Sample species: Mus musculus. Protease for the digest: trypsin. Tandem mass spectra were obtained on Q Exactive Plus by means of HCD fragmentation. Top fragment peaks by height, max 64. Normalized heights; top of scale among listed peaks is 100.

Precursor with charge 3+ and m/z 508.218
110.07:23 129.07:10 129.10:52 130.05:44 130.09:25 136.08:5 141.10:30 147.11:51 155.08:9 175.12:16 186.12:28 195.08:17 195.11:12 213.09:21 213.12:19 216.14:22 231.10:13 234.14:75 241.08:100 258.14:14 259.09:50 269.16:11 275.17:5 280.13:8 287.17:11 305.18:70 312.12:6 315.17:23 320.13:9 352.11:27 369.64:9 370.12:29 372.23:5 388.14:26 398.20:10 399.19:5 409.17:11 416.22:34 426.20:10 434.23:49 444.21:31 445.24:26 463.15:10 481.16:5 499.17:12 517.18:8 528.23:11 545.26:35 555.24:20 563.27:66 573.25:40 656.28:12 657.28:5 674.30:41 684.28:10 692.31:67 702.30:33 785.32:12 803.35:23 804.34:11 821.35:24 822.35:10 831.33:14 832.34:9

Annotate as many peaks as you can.
y1 +K: 147.11
y2 +S: 234.14
y3 +A: 305.18
y4 +E: 434.23
y5 +E: 563.27
y6 +E: 692.31
y7 +E: 821.35
b1 +[+57.0215]-K: 186.12
b2 +E: 315.17
b3 +E: 444.21
b4 +E: 573.25
b5 +E: 702.30
b6 +E: 831.33
y1-H2O: 129.10
y1-NH3: 130.09
y2-H2O: 216.14
y5-H2O: 545.26
y6-H2O: 674.30
y7-H2O: 803.35
b3-H2O: 426.20
b4-H2O: 555.24
b5-H2O: 684.28
a2: 287.17
a3: 416.22
internal EE-CO: 231.10
internal EE-H2O: 241.08
internal EE: 259.09
internal EEE-H2O: 370.12
internal EEE: 388.14
internal EEEE: 517.18

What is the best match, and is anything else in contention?
[+57.0215]-KEEEEEEEEASK [good, 85%]

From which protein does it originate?
Alpha-internexin (Ina, P46660), residues 448 to 459.